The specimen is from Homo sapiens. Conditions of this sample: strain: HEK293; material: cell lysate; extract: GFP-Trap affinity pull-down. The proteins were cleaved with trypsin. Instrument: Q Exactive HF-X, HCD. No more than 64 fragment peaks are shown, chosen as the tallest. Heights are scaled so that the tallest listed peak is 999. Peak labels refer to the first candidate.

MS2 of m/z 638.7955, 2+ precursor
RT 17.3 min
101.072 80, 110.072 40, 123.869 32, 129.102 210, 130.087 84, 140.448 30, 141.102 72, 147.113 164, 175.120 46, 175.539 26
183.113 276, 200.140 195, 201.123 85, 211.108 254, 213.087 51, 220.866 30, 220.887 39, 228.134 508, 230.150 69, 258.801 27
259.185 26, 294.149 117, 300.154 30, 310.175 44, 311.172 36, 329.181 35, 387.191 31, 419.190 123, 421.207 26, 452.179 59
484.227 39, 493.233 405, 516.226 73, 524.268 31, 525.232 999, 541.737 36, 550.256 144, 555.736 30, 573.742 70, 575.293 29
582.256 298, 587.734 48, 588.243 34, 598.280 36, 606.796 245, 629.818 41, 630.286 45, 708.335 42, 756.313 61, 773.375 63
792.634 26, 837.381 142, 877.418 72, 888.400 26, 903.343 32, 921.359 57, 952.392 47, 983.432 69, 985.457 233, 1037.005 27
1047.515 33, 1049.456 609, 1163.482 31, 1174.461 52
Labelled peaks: y1 +K 147.113, y2 +M(+15.99) 294.149, y5 +REE 708.335, y6 +E 837.381, y6++ 419.190, y7 +D 952.392, y8 +P 1049.456, y8++ 525.232, y9 +N 1163.482, y9++ 582.256, b2 +IN 228.134, b8 983.432, y1-H2O 129.102, y1-NH3 130.087, y2-CH4SO 230.150, y6-CH4SO 773.375, y6-CH4SO++ 387.191, y7-CH4SO 888.400, y8-CH4SO 985.457, y8-CH4SO++ 493.233, y8-H2O++ 516.226, y9-CH4SO++ 550.256, y9-NH3++ 573.742, b2-NH3 211.108, a2 200.140, parent-CH4SO++ 606.796, parent-NH3++ 630.286, internal-PD 213.087, internal-PDEREE 756.313
Top hit: INPDEREEM(+15.99)K - 99%
Formula: C51H85N15O21S; Calculated mass: 1275.5765 Da; Precursor mass error: -0.1 ppm; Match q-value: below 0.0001; Protein: Glutamate--cysteine ligase regulatory subunit (GCLM, P48507); Position in protein: 81-90; Species: Homo sapiens; Order taken from the database: R6-E8